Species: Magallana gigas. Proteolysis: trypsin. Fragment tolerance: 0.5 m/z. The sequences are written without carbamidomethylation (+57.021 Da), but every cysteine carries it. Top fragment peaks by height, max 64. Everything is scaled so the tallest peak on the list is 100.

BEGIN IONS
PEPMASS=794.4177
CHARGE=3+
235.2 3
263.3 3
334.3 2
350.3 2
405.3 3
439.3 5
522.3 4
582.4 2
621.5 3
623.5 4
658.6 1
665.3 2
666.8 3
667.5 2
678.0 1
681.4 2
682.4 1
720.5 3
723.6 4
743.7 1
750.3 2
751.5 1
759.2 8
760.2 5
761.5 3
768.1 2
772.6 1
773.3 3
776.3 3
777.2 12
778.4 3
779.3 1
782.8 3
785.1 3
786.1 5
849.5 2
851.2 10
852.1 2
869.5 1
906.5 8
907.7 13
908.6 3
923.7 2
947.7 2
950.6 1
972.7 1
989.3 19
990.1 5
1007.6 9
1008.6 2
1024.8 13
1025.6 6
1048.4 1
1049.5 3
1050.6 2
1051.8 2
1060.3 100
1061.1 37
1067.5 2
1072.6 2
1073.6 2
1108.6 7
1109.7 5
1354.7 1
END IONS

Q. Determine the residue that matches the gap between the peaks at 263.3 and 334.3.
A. Gap 71.0: alanine (A), residue mass 71.0.

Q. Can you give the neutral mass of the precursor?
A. The calculation (m/z − 1.00728) × 3 returns 2380.231 Da.

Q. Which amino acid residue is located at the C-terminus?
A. Lysine, i.e. K.

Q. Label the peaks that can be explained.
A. 776.3 [y7], 623.5 [y12++], 666.8 [y13++ +S], 723.6 [y14++ +L], 851.2 [y17++ +LAA], 907.7 [y18++ +L], 989.3 [y19++ +Y], 1024.8 [y20++ +A], 1060.3 [y21++ +A], 263.3 [b2 +YV], 334.3 [b3 +A], 405.3 [b4 +A], 681.4 [b6 +YL], 1049.5 [b10], 235.2 [a2], 1050.6 [b10 13C]

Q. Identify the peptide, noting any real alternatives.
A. YVAAYLLAALSGNNSPSADDLKK (0.99)

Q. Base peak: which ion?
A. The identity of the m/z 1060.3 peak is y21++: the last 21 residues (AAYLLAALSGNNSPSADDLKK), charge 2+.